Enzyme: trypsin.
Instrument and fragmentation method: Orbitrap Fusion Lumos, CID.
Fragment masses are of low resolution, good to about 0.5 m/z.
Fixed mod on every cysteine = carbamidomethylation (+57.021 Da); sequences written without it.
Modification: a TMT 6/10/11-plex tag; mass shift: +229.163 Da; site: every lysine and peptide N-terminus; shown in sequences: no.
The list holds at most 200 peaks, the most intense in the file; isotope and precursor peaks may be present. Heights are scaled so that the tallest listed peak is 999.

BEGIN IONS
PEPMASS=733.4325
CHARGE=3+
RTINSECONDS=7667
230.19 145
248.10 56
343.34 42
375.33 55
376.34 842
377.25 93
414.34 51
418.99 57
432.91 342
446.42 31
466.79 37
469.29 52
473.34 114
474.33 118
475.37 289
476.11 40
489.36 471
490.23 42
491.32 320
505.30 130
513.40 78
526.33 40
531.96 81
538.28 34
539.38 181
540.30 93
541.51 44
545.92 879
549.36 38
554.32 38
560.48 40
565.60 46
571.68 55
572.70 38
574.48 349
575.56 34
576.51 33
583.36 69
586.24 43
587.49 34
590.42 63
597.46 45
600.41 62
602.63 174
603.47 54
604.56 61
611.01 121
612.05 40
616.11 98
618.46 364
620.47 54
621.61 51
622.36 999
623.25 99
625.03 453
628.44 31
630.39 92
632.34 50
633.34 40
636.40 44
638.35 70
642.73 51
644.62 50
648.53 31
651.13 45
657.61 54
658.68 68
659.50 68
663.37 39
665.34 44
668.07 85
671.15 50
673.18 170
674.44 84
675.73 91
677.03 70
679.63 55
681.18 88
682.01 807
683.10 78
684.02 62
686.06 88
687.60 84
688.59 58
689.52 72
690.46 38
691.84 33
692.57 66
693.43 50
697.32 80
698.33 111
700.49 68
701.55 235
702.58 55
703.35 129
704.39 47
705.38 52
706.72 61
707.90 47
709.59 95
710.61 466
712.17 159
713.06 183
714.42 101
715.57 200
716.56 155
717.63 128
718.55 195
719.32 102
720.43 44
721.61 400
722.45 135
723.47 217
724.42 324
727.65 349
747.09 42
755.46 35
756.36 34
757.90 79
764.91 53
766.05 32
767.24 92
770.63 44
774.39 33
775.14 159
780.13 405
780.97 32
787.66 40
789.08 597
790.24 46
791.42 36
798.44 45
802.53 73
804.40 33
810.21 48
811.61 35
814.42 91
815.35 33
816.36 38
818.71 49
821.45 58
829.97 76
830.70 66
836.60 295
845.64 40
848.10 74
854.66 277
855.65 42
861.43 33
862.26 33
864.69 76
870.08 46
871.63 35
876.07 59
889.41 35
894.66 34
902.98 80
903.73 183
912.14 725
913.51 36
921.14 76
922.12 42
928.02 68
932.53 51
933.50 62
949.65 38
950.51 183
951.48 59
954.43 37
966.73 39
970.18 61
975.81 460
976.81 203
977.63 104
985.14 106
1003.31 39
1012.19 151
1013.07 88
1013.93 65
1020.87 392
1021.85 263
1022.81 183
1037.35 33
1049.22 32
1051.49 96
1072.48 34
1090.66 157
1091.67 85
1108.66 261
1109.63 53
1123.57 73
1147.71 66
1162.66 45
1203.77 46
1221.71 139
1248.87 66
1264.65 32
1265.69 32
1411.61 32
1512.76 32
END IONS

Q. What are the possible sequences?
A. KYNILGTNTIMDK (confidence 99%)

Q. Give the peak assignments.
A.
* 622.36 = y3
* 545.92 = b5++
* 376.34 = y1
* 682.01 = b8++
* 912.14 = b12++
* 789.08 = b10++
* 489.36 = b4++
* 625.03 = b7++
* 780.13 = b10-H2O++
* 574.48 = b6++
* 727.65 = parent-H2O+++
* 432.91 = b3++
* 491.32 = y2
* 836.60 = y5 or a3
* 854.66 = b11++
* 1108.66 = y8
* 723.47 = b9-H2O++
* 950.51 = y6
* 673.18 = b8-H2O++
* 1090.66 = b5 or y8-H2O
* 1221.71 = y9
* 474.33 = y2-NH3
* 473.34 = y2-H2O
* 623.25 = y3 13C
* 616.11 = b7-H2O++
* 1051.49 = y7
* 377.25 = y1 13C
* 668.07 = y10++
* 1248.87 = b7
* 1147.71 = b6
* 951.48 = y6 13C
* 1109.63 = y8 13C
* 587.49 = b1

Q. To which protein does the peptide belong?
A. Heterogeneous nuclear ribonucleoprotein U (HNRNPU, Q00839), residues 524 to 536.

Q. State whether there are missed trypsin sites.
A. Cleavage did not occur after K1; the total is 1.

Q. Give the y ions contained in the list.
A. y1, y2, y3, y6, y7, y8, y9 and y10.

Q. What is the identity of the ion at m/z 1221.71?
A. m/z 1221.71: y9, the last 9 residues (LGTNTIMDK), charge 1+.